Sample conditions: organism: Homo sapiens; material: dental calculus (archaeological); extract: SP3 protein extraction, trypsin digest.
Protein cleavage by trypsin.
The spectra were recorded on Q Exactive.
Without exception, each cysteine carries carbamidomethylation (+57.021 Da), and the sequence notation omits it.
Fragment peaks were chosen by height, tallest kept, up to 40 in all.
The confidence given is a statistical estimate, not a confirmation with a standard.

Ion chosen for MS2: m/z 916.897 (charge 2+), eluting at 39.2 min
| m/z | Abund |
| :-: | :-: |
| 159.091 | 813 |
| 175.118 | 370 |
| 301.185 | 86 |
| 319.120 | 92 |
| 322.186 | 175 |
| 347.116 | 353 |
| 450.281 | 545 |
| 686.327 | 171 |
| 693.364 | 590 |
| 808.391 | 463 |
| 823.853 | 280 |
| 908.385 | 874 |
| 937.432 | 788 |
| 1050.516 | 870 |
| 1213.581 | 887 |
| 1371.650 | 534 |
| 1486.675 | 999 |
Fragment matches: 159.091 = W immonium, 175.118 = y1, 319.120 = a2, 322.186 = y2, 347.116 = b2, 450.281 = y3, 686.327 = y11^2+, 693.364 = y5, 808.391 = y6, 823.853 = y13^2+, 908.385 = precursor-NH3^2+, 937.432 = y7, 1050.516 = y8, 1213.581 = y9, 1371.650 = y11, 1486.675 = y12
Peptide candidates: {"WCDGTYLEDQDKFR": 0.99}
Modifications: only the fixed ones
Intensity explained: 99%
Bond coverage: 11 of 13
Measured neutral mass: 1831.779 Da
Order not shown by the fragments: G4-T5, Q10-D11